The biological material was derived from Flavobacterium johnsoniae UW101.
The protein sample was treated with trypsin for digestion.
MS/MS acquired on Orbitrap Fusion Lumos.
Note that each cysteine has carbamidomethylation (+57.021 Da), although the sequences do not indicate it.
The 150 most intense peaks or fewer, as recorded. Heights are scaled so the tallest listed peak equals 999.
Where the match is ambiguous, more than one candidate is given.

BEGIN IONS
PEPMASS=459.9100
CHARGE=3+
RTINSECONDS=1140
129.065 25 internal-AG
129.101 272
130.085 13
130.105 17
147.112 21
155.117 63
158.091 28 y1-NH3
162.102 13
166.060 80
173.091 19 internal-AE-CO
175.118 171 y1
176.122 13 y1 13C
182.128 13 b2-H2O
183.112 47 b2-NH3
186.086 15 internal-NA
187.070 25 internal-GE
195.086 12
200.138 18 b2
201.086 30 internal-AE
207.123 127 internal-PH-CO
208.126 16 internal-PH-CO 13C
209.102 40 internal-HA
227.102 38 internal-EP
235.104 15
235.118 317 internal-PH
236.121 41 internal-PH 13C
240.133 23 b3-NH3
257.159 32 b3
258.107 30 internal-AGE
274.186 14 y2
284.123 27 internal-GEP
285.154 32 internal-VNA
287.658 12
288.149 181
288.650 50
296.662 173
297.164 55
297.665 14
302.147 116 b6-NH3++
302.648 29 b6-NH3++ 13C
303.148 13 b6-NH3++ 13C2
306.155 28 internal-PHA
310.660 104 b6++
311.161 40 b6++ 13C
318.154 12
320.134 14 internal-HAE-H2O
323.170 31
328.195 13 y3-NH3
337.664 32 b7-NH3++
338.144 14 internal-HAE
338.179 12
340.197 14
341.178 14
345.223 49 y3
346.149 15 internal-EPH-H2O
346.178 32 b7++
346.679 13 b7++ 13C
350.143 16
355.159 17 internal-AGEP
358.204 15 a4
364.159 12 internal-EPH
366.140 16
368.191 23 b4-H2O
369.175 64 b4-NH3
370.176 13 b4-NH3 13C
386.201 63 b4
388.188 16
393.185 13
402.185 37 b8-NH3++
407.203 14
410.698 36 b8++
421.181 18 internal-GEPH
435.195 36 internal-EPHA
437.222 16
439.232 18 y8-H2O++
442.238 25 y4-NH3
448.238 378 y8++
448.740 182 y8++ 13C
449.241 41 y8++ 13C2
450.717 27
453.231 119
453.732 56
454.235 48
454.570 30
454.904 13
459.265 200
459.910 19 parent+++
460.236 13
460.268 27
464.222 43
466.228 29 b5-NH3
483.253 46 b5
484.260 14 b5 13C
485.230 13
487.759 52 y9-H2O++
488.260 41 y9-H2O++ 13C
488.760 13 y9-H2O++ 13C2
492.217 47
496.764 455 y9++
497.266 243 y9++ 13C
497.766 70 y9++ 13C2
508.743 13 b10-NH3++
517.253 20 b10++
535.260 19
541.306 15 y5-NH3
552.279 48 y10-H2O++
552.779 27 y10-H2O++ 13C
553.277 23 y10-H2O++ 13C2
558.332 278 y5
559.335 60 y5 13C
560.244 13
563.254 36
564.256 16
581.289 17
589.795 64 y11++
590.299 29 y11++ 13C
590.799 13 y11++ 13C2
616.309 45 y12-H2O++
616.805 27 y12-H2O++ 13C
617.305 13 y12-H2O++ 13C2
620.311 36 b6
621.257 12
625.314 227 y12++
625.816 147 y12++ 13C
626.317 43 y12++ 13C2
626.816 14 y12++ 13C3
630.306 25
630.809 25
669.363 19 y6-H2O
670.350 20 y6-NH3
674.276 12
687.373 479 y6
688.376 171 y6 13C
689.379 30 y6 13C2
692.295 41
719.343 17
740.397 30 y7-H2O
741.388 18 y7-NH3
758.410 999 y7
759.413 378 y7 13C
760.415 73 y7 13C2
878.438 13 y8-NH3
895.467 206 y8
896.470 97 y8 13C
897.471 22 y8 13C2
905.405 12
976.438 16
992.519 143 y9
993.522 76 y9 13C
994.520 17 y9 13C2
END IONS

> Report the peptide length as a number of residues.
Peptide length = 13 residues.

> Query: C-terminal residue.
Arginine (R)

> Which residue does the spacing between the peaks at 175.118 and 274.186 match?
Difference 99.068, in line with valine (V) (residue mass 99.068).

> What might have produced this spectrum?
KAGEPHAEVNAVR (near certain, 99%)

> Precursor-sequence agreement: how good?
The deviation from the calculated m/z of 459.9126 is -5.7 ppm.

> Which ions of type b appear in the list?
b2, b3, b4, b5, b6, b7, b8 and b10.